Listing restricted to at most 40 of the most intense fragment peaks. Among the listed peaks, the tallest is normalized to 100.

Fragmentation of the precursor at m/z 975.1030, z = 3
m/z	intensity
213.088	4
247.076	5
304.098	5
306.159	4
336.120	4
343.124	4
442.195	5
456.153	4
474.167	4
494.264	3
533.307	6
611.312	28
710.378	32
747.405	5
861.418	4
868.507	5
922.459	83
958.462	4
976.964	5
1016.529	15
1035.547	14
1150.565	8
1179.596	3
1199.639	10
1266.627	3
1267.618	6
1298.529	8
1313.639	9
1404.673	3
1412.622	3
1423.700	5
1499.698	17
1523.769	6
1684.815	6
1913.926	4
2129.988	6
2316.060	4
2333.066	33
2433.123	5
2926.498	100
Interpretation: MDGSTVGFTNNDGKGEYDIPDVPHAMR
How sure: 0.90
Mods: none; Formula: C123H187N35O44S2; Monoisotopic mass: 2922.2913 Da; Error: -1.4 ppm; Bonds covered: 12 of 26; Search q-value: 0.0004; Protein: L,D-transpeptidase LppS (lppS5, A0ABY3YZW5); Location: 299-325; Organism: Streptomyces rimosus; Precursor neutral mass: 2922.287 Da; Order taken from the database: M1-D2, S4-V6, G7-D12, G13-K14, G15-E16, P20-D21, P23-A25, M26-R27
Fragment annotation:
y2+	306.16
y5+	611.31
y6+	710.38
y8+	922.46
y9+	1035.55
y10+	1150.57
y11+	1313.64
y13+	1499.70
y15+	1684.82
y21+	2333.07
b2+	247.08
b3+	304.10
y21-NH3+	2316.06
b5-H2O+	474.17
int. PD	213.09

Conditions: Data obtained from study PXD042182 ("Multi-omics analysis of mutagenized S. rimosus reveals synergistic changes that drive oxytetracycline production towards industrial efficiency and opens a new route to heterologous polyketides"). The analysed material came from Streptomyces rimosus subsp. rimosus. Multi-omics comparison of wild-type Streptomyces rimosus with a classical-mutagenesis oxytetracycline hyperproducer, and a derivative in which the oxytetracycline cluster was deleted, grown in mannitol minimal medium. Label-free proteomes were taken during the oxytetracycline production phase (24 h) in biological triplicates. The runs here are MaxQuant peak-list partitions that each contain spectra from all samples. Conditions of this sample: material: cells. Protease for the digest: trypsin. Tandem mass spectra were obtained on Q Exactive HF. Multiply charged fragments may be listed at their singly charged m/z, since the data were charge-deconvoluted.